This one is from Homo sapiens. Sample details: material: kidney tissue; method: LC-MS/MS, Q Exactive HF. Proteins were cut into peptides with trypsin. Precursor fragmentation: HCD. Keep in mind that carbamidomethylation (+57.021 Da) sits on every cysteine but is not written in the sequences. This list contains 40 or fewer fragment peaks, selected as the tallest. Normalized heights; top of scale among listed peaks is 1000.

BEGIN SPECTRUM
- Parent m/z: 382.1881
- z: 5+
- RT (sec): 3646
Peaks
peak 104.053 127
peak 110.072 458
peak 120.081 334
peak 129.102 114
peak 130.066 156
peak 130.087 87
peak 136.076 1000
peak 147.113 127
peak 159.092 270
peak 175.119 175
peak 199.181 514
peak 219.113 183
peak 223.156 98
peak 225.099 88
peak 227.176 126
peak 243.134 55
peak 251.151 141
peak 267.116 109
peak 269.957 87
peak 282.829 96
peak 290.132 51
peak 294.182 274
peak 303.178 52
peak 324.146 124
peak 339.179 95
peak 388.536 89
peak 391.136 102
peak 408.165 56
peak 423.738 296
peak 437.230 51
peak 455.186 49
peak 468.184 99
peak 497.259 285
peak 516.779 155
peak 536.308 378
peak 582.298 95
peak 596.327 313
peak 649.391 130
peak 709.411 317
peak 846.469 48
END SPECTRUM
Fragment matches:
imm(M)	104.053
imm(H)	110.072
imm(Y)	136.076
imm(W)	159.092
y1	175.119
int HL-CO	223.156
int SH	225.099
int HL	251.151
y7³⁺	282.829
y2	303.178
int WH	324.146
y9³⁺	388.536
y7²⁺	423.738
int WHL	437.230
int MWH	455.186
b5	468.184
y4	497.259
y8²⁺	516.779
y9²⁺	582.298
y5	596.327
y6	709.411
y7	846.469
Peptide: DSHAGLYMWHLVGHQR (secure)
Modifications: none; Calculated mass: 1905.9057 Da; Bonds covered: 9 of 15; Protein's organism: Homo sapiens; Order not shown by the fragments: D1-G5, L6-Y7, G13-H14